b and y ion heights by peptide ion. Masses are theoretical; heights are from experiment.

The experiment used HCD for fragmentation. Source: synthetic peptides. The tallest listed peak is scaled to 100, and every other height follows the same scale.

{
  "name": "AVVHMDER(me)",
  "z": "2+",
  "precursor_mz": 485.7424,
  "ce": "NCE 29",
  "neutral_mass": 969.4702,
  "mz_array": [171.113, 189.135, 270.181, 318.177, 351.155, 400.690, 407.240, 433.204, 450.224, 538.281, 564.245, 653.308, 701.304, 800.372],
  "intensity_array": [32, 10, 3, 62, 100, 58, 10, 13, 9, 2, 50, 13, 64, 36],
  "ann": ["b2", "y1", "b3", "y2", "y5^2", "y6^2", "b4", "y3", "y7^2", "b5", "y4", "b6", "y5", "y6"]
}

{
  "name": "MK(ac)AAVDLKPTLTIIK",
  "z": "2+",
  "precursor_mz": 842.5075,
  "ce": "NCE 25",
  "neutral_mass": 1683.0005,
  "mz_array": [147.113, 260.197, 302.153, 373.190, 444.228, 543.296, 658.323, 691.935, 712.913, 771.407, 785.513, 913.608, 1026.692, 1141.719, 1240.787, 1311.825, 1382.862],
  "intensity_array": [29, 17, 89, 79, 55, 33, 46, 89, 36, 47, 75, 51, 49, 100, 65, 45, 47],
  "ann": ["y1", "y2", "b2", "b3", "b4", "b5", "b6", "y13^2", "b13^2", "b7", "y7", "y8", "y9", "y10", "y11", "y12", "y13"]
}

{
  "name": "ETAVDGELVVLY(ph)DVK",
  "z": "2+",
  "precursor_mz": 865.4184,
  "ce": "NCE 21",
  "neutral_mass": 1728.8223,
  "mz_array": [147.113, 246.181, 302.135, 401.203, 516.230, 604.238, 702.294, 714.855, 717.322, 750.373, 815.378, 816.390, 914.447, 915.459, 1013.515, 1028.543, 1214.607, 1329.634, 1428.702, 1499.739],
  "intensity_array": [4, 6, 27, 21, 20, 45, 17, 10, 52, 23, 19, 100, 22, 61, 32, 43, 39, 79, 8, 8],
  "ann": ["y1", "y2", "b3", "b4", "b5", "y4", "b7", "y12^2", "y5", "y13^2", "b8", "y6", "b9", "y7", "b10", "y8", "y10", "y11", "y12", "y13"]
}

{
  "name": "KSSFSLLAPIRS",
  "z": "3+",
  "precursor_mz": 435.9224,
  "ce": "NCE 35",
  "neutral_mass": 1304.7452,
  "mz_array": [216.134, 236.648, 262.151, 272.166, 303.166, 375.235, 450.235, 472.288, 537.267, 543.325, 650.351, 656.409, 763.435],
  "intensity_array": [1, 44, 4, 4, 2, 13, 3, 100, 11, 46, 35, 15, 9],
  "ann": ["b2", "y4^2", "y2", "y5^2", "b3", "y3", "b4", "y4", "b5", "y5", "b6", "y6", "b7"]
}

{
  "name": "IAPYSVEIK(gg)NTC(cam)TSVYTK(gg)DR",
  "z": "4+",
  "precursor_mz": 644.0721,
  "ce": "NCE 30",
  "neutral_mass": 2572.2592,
  "mz_array": [175.119, 185.128, 290.146, 317.169, 398.701, 532.284, 542.275, 615.330, 622.290, 631.345, 633.331, 729.836, 760.388, 796.395, 797.053, 850.905, 895.463, 907.447, 971.968, 982.495, 1021.502, 1065.018, 1083.543, 1146.550, 1243.574, 1344.621],
  "intensity_array": [11, 32, 9, 7, 21, 20, 5, 7, 9, 4, 59, 11, 7, 100, 26, 16, 24, 10, 5, 23, 5, 11, 15, 7, 8, 4],
  "ann": ["y1", "b2", "y2", "y4^2", "y5^2", "y3", "y8^2", "b10^2", "y9^2", "b6", "y4", "y11^2", "b7", "y5", "y18^3", "y12^2", "y6", "y13^2", "y14^2", "y7", "y15^2", "y16^2", "y8", "y17^2", "y9", "y10"]
}

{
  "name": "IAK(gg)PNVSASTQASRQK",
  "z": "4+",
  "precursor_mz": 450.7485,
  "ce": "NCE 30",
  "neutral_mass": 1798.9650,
  "mz_array": [147.113, 185.128, 275.171, 295.174, 319.685, 359.204, 369.219, 409.728, 412.735, 427.266, 431.272, 453.244, 458.576, 488.762, 518.305, 532.278, 539.289, 562.968, 581.812, 589.342, 638.362, 638.834, 687.360, 717.400, 737.430, 818.448, 905.480, 976.517, 1063.549],
  "intensity_array": [6, 11, 2, 1, 3, 4, 4, 14, 2, 26, 2, 41, 5, 41, 15, 100, 7, 2, 15, 33, 17, 6, 33, 19, 5, 10, 11, 2, 4],
  "ann": ["y1", "b2", "y2", "y5^2", "b5^2", "y6^2", "b6^2", "y7^2", "b7^2", "b3", "y3", "y8^2", "y13^3", "y9^2", "y4", "y10^2", "y14^3", "y15^3", "y11^2", "y5", "b5", "y12^2", "y13^2", "y6", "b6", "y7", "y8", "y9", "y10"]
}

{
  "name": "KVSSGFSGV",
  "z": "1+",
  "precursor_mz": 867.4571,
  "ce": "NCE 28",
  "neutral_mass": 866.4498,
  "mz_array": [118.086, 175.108, 228.171, 262.140, 315.203, 402.235, 409.208, 459.256, 553.262, 606.325, 640.294, 693.357, 739.362, 750.378],
  "intensity_array": [1, 1, 5, 18, 22, 19, 8, 22, 23, 100, 65, 75, 22, 37],
  "ann": ["y1", "y2", "b2", "y3", "b3", "b4", "y4", "b5", "y6", "b6", "y7", "b7", "y8", "b8"]
}

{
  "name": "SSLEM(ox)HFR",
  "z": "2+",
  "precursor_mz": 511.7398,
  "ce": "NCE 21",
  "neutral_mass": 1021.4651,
  "mz_array": [175.071, 175.119, 288.155, 322.187, 368.166, 417.198, 424.708, 459.246, 468.224, 606.282, 701.292, 735.324],
  "intensity_array": [15, 24, 7, 28, 8, 16, 100, 36, 42, 49, 13, 57],
  "ann": ["b2", "y1", "b3", "y2", "y5^2", "b4", "y6^2", "y3", "y7^2", "y4", "b6", "y5"]
}

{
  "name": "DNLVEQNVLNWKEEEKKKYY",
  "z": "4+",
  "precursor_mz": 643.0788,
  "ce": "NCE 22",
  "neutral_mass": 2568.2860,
  "mz_array": [182.081, 230.077, 343.161, 442.230, 586.314, 624.328, 667.014, 710.029, 743.051, 772.891, 780.746, 829.433, 878.967, 935.989, 1000.018, 1064.539],
  "intensity_array": [5, 46, 30, 8, 3, 8, 16, 100, 95, 8, 38, 19, 3, 11, 5, 5],
  "ann": ["y1", "b2", "b3", "b4", "y13^3", "y14^3", "y15^3", "y16^3", "y17^3", "y11^2", "y18^3", "y12^2", "y13^2", "y14^2", "y15^2", "y16^2"]
}

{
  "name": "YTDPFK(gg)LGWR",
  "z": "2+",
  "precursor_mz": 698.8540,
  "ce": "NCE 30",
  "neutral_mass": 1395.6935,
  "mz_array": [175.119, 265.118, 361.198, 380.145, 418.220, 460.759, 509.285, 531.304, 566.799, 617.322, 773.442, 866.404, 920.510, 979.488, 1017.563, 1132.590, 1233.637],
  "intensity_array": [9, 13, 6, 11, 29, 6, 100, 32, 25, 4, 21, 3, 13, 4, 87, 34, 6],
  "ann": ["y1", "b2", "y2", "b3", "y3", "y6^2", "y7^2", "y4", "y8^2", "y9^2", "y5", "b6", "y6", "b7", "y7", "y8", "y9"]
}

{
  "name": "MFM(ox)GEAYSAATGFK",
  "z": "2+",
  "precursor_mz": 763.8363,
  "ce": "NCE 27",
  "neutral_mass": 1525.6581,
  "mz_array": [147.113, 279.116, 294.181, 351.203, 426.152, 452.250, 483.173, 523.287, 594.325, 612.216, 624.782, 681.357, 683.253, 698.316, 844.420, 915.457, 1044.500, 1101.521, 1248.557, 1395.625],
  "intensity_array": [5, 21, 3, 11, 21, 15, 5, 11, 13, 7, 21, 37, 4, 17, 49, 66, 16, 100, 33, 3],
  "ann": ["y1", "b2", "y2", "y3", "b3", "y4", "b4", "y5", "y6", "b5", "y12^2", "y7", "b6", "y13^2", "y8", "y9", "y10", "y11", "y12", "y13"]
}

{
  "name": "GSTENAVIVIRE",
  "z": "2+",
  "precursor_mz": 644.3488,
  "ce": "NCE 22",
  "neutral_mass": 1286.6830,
  "mz_array": [148.060, 246.108, 304.162, 375.151, 417.246, 489.194, 516.314, 521.798, 560.231, 570.822, 572.322, 615.838, 629.398, 659.299, 728.466, 772.384, 799.504, 871.452, 913.547, 984.536, 1042.589, 1140.637, 1143.637],
  "intensity_array": [5, 1, 47, 9, 33, 6, 64, 4, 21, 15, 14, 1, 100, 20, 65, 17, 25, 12, 35, 11, 9, 1, 1],
  "ann": ["y1", "b3", "y2", "b4", "y3", "b5", "y4", "y9^2", "b6", "b11^2", "y10^2", "y11^2", "y5", "b7", "y6", "b8", "y7", "b9", "y8", "b10", "y9", "b11", "y10"]
}

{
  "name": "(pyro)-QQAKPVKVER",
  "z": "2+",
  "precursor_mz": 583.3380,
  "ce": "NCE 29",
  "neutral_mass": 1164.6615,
  "mz_array": [175.119, 240.098, 304.162, 311.135, 364.227, 403.230, 428.274, 439.230, 463.793, 531.325, 536.283, 630.393, 635.351, 727.446, 763.446, 855.541, 862.515, 926.578, 991.557],
  "intensity_array": [12, 8, 3, 5, 4, 6, 8, 5, 5, 8, 2, 3, 4, 100, 1, 2, 1, 2, 4],
  "ann": ["y1", "b2", "y2", "b3", "y6^2", "y3", "y7^2", "b4", "y8^2", "y4", "b5", "y5", "b6", "y6", "b7", "y7", "b8", "y8", "b9"]
}

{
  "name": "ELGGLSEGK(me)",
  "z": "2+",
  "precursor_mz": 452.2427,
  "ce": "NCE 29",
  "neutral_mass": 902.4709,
  "mz_array": [161.128, 218.150, 243.134, 274.158, 331.179, 347.193, 387.721, 434.225, 547.309, 604.330, 661.352, 774.436],
  "intensity_array": [3, 26, 6, 7, 3, 11, 2, 72, 16, 17, 100, 4],
  "ann": ["y1", "y2", "b2", "y5^2", "y7^2", "y3", "y8^2", "y4", "y5", "y6", "y7", "y8"]
}